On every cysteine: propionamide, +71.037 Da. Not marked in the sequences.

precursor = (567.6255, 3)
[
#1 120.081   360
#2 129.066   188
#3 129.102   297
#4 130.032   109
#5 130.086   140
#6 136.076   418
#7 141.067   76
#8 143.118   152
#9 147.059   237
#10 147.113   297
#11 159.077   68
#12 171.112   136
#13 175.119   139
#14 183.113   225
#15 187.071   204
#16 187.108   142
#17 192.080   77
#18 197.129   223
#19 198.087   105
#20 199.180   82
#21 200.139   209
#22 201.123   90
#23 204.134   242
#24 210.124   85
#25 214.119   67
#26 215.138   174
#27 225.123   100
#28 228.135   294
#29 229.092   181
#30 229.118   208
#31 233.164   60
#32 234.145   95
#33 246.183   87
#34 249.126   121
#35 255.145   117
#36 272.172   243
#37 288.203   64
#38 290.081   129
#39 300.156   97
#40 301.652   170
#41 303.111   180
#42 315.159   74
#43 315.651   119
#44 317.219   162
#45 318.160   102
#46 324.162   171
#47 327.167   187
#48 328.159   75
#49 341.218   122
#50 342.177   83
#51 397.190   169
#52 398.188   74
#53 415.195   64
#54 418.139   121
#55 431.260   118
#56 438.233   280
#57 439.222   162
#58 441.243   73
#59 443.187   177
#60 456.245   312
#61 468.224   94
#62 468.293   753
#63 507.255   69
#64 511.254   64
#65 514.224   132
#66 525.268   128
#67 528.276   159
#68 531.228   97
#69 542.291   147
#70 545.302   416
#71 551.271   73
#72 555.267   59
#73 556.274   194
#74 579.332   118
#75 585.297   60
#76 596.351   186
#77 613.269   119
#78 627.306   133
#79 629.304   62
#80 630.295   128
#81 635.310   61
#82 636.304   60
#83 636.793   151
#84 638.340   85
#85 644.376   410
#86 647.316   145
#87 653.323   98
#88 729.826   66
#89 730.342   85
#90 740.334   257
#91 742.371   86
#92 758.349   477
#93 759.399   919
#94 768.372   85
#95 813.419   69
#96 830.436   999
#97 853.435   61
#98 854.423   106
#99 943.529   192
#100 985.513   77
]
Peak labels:
y8	830.44
y7	759.40
b6	758.35
y5	545.30
y6	644.38
b4	456.25
y1-H2O	129.10
y1	147.11
b2	228.14
b4-H2O	438.23
b6-H2O	740.33
y2	204.13
a2	200.14
internal ID	229.12
internal AD	187.07
y9	943.53
internal NN	229.09
internal CQ	303.11
internal DVNN	443.19
y3	317.22
b4-NH3	439.22
y5-NH3	528.28
internal IG-CO	143.12
y2-NH3	187.11
y1-NH3	130.09
internal IG	171.11
internal DC	290.08
b5	630.30
b3	341.22
internal DCQ	418.14
b5-NH3	613.27
y4	431.26
internal LAD	300.16
internal ID-CO	201.12
y7-NH3	742.37
b2-H2O	210.12
internal NNI	342.18
internal VNN	328.16
internal VNNI	441.24
internal AD-CO	159.08
internal VN	214.12
Match: QVIDCQLADVNNIGK, probability 0.99
Modifications: only the fixed ones; Formula: C71H121N21O25S; Precursor error: -1.0 ppm; Intensity explained: 53%; Bond coverage: 13 of 14; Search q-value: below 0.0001; Species: Bos taurus; Stretches of unproven order: Q1-V2

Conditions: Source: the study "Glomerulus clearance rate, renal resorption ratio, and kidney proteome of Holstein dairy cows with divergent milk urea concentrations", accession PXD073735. The sample derives from Bos taurus. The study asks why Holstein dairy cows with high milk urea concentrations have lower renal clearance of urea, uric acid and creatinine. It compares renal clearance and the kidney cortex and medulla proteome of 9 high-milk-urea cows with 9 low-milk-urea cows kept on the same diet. The sample: strain: German Holstein; material: kidney cortex and medulla; medium: total mixed ration, 15% crude protein. The digest was prepared with trypsin. Measured on Q Exactive HF.